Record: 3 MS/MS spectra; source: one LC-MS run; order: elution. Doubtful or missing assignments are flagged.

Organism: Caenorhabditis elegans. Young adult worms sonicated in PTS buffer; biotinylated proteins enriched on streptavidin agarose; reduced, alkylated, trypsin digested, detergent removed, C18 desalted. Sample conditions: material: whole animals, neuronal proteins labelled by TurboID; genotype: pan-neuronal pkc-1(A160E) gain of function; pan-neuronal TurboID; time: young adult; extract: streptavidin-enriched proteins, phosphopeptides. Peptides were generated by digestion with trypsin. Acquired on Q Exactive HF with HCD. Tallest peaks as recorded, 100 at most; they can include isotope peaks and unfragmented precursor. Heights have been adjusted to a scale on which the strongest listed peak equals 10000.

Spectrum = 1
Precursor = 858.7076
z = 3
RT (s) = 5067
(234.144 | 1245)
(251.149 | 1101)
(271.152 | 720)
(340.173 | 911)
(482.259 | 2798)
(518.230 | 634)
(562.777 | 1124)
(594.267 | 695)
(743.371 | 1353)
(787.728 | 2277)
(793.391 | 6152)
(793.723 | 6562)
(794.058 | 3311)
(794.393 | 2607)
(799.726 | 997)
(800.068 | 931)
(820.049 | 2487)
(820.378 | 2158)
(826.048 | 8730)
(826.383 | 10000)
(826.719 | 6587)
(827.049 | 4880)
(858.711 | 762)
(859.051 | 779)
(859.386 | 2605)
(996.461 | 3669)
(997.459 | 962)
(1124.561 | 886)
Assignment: RNS(+79.97)S(+79.97)ASVISATSEKGENVDTFSK
Confidence: speculative
Runners-up: RNS(+79.97)SASVIS(+79.97)ATSEKGENVDTFSK [speculative]; RNS(+79.97)SAS(+79.97)VISATSEKGENVDTFSK [speculative]; RNS(+79.97)SASVISATS(+79.97)EKGENVDTFSK [speculative]
Labelled peaks, assuming the first: y2 234.14, y4 482.26, y9 996.46, y10 1124.56, y10^2+ 562.78, b2 271.15, b3-H3PO4 340.17, b10-H3PO4^2+ 518.23, parent-H3PO4^3+ 826.05, parent^3+ 858.71, parent-H3PO4^3+ iso1 826.38, parent-H3PO4^3+ iso2 826.72, parent-H3PO4^3+ iso3 827.05, parent^3+ iso1 859.05, y9 iso1 997.46

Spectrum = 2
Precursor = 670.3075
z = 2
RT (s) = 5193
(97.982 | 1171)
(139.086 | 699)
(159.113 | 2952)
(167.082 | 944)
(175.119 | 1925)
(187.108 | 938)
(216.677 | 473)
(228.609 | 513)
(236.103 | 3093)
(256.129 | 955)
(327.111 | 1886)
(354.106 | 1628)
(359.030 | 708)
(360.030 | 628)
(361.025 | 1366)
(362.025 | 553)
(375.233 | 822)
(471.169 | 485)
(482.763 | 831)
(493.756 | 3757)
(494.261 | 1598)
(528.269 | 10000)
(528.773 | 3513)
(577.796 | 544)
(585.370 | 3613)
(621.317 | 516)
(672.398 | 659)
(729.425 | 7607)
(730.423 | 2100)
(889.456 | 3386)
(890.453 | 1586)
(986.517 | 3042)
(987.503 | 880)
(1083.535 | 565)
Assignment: SVS(+79.97)PC(+57.02)GSPISLR
Confidence: firm
Labelled peaks: y1 175.12, y3 375.23, y5 585.37, y6 672.40, y7 729.43, y8 889.46, y9 986.52, y9^2+ 493.76, b2 187.11, b3 354.11, y10-H3PO4^2+ 528.27, y11-H3PO4^2+ 577.80, b3-H3PO4 256.13, a2 159.11, parent-H3PO4^2+ 621.32, y9^2+ iso1 494.26, y10-H3PO4^2+ iso1 528.77, y7 iso1 730.42, y8 iso1 890.45

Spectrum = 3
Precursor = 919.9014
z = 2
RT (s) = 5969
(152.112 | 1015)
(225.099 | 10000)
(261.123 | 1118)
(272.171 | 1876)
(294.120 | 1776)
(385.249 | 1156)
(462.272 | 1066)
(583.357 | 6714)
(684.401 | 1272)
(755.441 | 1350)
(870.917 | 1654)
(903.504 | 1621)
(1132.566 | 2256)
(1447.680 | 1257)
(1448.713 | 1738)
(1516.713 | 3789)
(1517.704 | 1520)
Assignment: SHS(+79.97)TDDDVFATPTLPR
Confidence: fair
Runners-up: SHST(+79.97)DDDVFATPTLPR [speculative]
Labelled peaks, assuming the first: y2 272.17, y3 385.25, y5 583.36, y6 684.40, y7 755.44, y13 1447.68, b2 225.10, y14-H3PO4 1516.71, b3-H3PO4 294.12, parent-H3PO4^2+ 870.92, y14-H3PO4 iso1 1517.70